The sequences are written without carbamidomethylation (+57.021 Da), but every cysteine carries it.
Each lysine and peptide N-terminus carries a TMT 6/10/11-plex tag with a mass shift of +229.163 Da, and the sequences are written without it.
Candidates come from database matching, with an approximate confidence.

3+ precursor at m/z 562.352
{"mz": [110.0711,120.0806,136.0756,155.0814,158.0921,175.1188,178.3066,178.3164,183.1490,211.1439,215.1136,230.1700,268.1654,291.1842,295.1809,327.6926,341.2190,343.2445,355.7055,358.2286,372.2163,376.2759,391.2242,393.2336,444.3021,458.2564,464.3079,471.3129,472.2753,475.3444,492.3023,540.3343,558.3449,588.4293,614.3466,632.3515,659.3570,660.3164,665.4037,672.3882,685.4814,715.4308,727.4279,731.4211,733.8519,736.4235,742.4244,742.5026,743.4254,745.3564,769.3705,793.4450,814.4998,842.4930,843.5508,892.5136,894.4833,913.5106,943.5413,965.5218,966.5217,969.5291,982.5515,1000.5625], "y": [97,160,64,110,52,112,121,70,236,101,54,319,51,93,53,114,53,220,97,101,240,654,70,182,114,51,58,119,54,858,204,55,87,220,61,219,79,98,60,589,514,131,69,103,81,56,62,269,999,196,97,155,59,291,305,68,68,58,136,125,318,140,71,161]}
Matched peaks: 376.2759 [y1+], 475.3444 [y2+], 588.4293 [y3+], 685.4814 [y4+], 343.2445 [y4++], 742.5026 [y5+], 843.5508 [y6+], 358.2286 [b1+], 471.3129 [b2+], 558.3449 [b3+], 672.3882 [b4+], 743.4254 [b5+], 842.4930 [b6+], 943.5413 [b7+], 1000.5625 [b8+], 540.3343 [b3-H2O+], 982.5515 [b8-H2O+], 715.4308 [a5+], 814.4998 [a6+], 155.0814 [int. GP], 183.1490 [int. PI-CO], 211.1439 [int. PI], 268.1654 [int. GPI], 230.1700 [cleaved tag]
Best candidate: QLSNAVTGPIVK
Est. probability: 99%
Mods: only the fixed ones
Molecular formula: C70[13C]8H135N17[15N]2O21
Monoisotopic mass: 1684.0289 Da
Order not shown by the fragments: none
Probable second peptide in the scan: YVPFGVGR [z=2] - 175.1188 [y1+], 492.3023 [b2+], 632.3515 [y6+], 731.4211 [y7+], 736.4235 [b4+], 793.4450 [b5+], 892.5136 [b6+]

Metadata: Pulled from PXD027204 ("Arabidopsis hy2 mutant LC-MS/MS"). Sample organism: Arabidopsis thaliana. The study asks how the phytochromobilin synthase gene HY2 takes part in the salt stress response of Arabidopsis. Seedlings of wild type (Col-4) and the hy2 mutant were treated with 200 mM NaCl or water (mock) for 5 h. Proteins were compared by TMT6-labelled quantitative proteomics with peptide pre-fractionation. The sample: strain: Col-4; material: seedlings; genotype: wild type; medium: half-strength Murashige and Skoog, 1% sucrose, agar; fraction: 5. Enzyme: trypsin. The measurements used Orbitrap Fusion Lumos as the mass spectrometer and HCD for fragmentation.